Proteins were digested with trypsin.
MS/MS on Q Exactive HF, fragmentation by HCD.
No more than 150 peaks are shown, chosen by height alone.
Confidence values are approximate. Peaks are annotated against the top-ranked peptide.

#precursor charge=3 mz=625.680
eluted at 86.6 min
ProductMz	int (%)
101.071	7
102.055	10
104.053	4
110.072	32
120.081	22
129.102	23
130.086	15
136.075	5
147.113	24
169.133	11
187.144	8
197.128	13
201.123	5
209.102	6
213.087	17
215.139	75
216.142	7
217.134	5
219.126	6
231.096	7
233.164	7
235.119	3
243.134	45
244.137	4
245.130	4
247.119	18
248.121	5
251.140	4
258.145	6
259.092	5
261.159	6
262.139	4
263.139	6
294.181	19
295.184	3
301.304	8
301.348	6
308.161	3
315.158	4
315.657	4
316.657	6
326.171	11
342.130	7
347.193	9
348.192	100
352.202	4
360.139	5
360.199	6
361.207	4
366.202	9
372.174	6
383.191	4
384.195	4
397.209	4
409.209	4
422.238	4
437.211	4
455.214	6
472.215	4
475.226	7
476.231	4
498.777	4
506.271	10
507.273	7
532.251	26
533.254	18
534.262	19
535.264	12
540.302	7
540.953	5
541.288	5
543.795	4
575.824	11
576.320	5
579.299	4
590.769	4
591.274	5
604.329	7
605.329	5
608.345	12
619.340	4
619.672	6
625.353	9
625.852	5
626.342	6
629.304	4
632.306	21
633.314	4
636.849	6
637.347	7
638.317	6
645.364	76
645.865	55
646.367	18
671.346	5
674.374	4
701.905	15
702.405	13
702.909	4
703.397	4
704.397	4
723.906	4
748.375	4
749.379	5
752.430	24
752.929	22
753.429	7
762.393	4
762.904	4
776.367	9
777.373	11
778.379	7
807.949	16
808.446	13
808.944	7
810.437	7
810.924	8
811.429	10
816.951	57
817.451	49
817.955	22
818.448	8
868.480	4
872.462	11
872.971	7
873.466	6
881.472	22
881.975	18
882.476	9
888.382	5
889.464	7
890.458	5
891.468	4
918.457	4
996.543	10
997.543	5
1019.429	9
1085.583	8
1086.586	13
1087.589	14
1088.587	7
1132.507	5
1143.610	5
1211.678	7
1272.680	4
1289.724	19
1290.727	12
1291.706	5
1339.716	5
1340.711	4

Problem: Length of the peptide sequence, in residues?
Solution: Residues: 16.

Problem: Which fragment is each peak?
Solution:
mz,ion
147.113,y1 +K
294.181,y2 +F
422.238,y3 +Q
638.317,y5 +SE
1289.724,y11
645.364,y11^2
701.905,y12^2 +L
752.430,y13^2 +T
816.951,y14^2 +E
881.472,y15^2 +E
243.134,b2 +LE
372.174,b3 +E
129.102,y1-H2O
130.086,y1-NH3
636.849,y11-NH3^2
807.949,y14-H2O^2
872.462,y15-H2O^2
455.214,b4-H2O
215.139,a2
619.672,parent-H2O^3
169.133,PV-CO internal
197.128,PV internal
213.087,ET-H2O internal
231.096,ET internal
259.092,EE internal
342.130,EET-H2O internal
360.139,EET internal
101.071,Q immonium
102.055,E immonium
120.081,F immonium
216.142,a2 13C
244.137,b2 13C
295.184,y2 13C
637.347,y11-NH3^2 13C
645.865,y11^2 13C
646.367,y11^2 13C2
702.405,y12^2 13C
702.909,y12^2 13C2
752.929,y13^2 13C
753.429,y13^2 13C2
808.446,y14-H2O^2 13C
808.944,y14-H2O^2 13C2
817.451,y14^2 13C
817.955,y14^2 13C2
872.971,y15-H2O^2 13C
873.466,y15-H2O^2 13C2
881.975,y15^2 13C
882.476,y15^2 13C2
1290.727,y11 13C

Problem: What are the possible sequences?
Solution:
- LEETLPVIRSVSEQFK [99%]

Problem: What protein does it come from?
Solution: ATPase GET3 (Get3, O54984), residues 222 to 237.

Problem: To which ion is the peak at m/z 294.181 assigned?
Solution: m/z 294.181 corresponds to y2, i.e. the last 2 residues (FK), charge 1+.